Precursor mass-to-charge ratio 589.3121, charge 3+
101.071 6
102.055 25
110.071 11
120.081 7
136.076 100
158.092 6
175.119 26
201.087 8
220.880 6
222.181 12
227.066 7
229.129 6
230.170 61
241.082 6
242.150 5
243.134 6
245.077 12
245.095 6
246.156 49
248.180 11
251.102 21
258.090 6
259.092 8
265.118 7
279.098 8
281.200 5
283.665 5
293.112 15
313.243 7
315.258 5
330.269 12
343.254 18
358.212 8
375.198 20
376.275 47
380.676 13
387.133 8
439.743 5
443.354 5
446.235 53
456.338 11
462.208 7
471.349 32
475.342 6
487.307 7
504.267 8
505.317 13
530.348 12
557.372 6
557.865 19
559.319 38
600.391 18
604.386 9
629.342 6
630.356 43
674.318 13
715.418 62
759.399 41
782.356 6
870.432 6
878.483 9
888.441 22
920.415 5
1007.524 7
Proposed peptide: K(+229.16)LEDYEEALAEAR
Confidence: strong
Modified residues: a TMT 6/10/11-plex tag on K1
Cleavages seen: 11 of 12
Protein match: ATP synthase subunit b (atpF, A0A6P1ZK33)
Species: Oceanidesulfovibrio marinus
Order not shown by the fragments: K1-L2
Peaks accounted for:
101.071 6 unassigned
102.055 25 imm E
110.071 11 unassigned
120.081 7 unassigned
136.076 100 imm Y
158.092 6 y1-NH3
175.119 26 y1
201.087 8 int EA
220.880 6 unassigned
222.181 12 unassigned
227.066 7 int ED-H2O
229.129 6 y2-NH3
230.170 61 whole tag
241.082 6 int EE-H2O
242.150 5 unassigned
243.134 6 int LE
245.077 12 int ED
245.095 6 unassigned
246.156 49 y2
248.180 11 unassigned
251.102 21 int DY-CO
258.090 6 unassigned
259.092 8 int EE
265.118 7 int YE-CO
279.098 8 int DY
281.200 5 unassigned
283.665 5 unassigned
293.112 15 int YE
313.243 7 unassigned
315.258 5 unassigned
330.269 12 a1
343.254 18 unassigned
358.212 8 b4 2+
375.198 20 y3
376.275 47 unassigned
380.676 13 unassigned
387.133 8 unassigned
439.743 5 b5 2+
443.354 5 a2
446.235 53 y4
456.338 11 unassigned
462.208 7 unassigned
471.349 32 b2
475.342 6 unassigned
487.307 7 unassigned
504.267 8 b6 2+
505.317 13 unassigned
530.348 12 unassigned
557.372 6 unassigned
557.865 19 unassigned
559.319 38 y5
600.391 18 b3
604.386 9 unassigned
629.342 6 unassigned
630.356 43 y6
674.318 13 unassigned
715.418 62 b4
759.399 41 y7
782.356 6 unassigned
870.432 6 y8-H2O
878.483 9 b5
888.441 22 y8
920.415 5 unassigned
1007.524 7 b6

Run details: Origin (species): Oceanidesulfovibrio marinus. Recorded for this sample: run type: fraction series; strain: CS1; material: cells. The peptides result from digestion with trypsin. Mass spectrometer Q Exactive Plus, fragmentation HCD.